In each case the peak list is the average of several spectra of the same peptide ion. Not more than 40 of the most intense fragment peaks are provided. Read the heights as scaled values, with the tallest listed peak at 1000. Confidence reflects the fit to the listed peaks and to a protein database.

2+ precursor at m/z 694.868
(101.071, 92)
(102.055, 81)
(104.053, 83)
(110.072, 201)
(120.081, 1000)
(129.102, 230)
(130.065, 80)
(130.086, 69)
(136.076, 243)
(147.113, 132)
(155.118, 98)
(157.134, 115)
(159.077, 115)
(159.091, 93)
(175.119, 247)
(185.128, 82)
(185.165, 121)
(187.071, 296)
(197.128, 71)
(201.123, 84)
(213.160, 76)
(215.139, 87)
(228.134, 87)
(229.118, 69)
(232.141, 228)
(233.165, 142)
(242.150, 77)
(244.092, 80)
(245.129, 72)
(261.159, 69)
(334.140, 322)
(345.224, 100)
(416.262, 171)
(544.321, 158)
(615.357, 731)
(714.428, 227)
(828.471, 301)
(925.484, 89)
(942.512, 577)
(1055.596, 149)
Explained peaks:
* 101.071 = immonium Q
* 102.055 = immonium E
* 120.081 = immonium F
* 157.134 = int(AL-CO)
* 159.077 = a2
* 175.119 = y1
* 185.128 = int(AL)
* 187.071 = b2
* 228.134 = int(LN)
* 232.141 = y2
* 233.165 = int(FL-CO)
* 242.150 = int(ALG)
* 261.159 = int(FL)
* 334.140 = b3
* 345.224 = y3
* 416.262 = y4
* 544.321 = y5
* 615.357 = y6
* 714.428 = y7
* 828.471 = y8
* 925.484 = y9-NH3
* 942.512 = y9
* 1055.596 = y10
Candidates, best first:
1. GEFLNNVAQALGR, 0.99
Formula: C60H97N19O19; Calculated mass: 1387.7208 Da; Bonds covered: 11 of 12; Protein match: Uncharacterized protein YkgG (ykgG, P77433); Organism: Escherichia coli; Stretches of unproven order: G1-E2

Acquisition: Sample from Escherichia coli. MS/MS fragmentation: HCD.